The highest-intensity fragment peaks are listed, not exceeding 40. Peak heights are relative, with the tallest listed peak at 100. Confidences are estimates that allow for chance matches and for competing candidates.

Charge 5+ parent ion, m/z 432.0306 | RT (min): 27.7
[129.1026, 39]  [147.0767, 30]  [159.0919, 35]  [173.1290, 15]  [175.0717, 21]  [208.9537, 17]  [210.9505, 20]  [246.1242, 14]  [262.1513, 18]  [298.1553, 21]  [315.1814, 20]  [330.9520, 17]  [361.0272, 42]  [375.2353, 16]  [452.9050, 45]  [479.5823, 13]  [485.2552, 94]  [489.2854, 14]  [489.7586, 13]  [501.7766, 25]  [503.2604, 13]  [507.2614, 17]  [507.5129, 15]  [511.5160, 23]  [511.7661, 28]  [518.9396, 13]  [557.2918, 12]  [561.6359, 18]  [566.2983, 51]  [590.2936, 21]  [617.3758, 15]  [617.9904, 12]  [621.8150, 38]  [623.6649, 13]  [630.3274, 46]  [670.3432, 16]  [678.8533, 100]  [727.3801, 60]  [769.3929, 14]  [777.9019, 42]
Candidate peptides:
1. ISSWKTPPQENRDKNLSR	99%
Precursor error: +1.5 ppm; Cleavages seen: 11 of 17; Protein: T-complex protein 10A homolog 1 (TCP10L, Q8TDR4); Measured neutral mass: 2155.117 Da
Ions assigned:
  147.08 internal SS-CO
  159.09 W immonium
  173.13 a2
  175.07 internal SS
  262.15 y2
  315.18 internal WK
  375.24 y3
  452.91 y11^3
  485.26 y12^3
  501.78 y8^2
  503.26 internal SWKT
  518.94 y13^3
  557.29 y9-H2O^2
  561.64 y14^3
  566.30 y9^2
  617.38 y5
  621.82 y10-NH3^2
  623.66 y15^3
  630.33 y10^2
  670.34 y11-NH3^2
  678.85 y11^2
  727.38 y12^2
  769.39 y13-NH3^2
  777.90 y13^2

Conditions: Taxonomy: Homo sapiens. Cleaved with trypsin. Fragmentation type: HCD.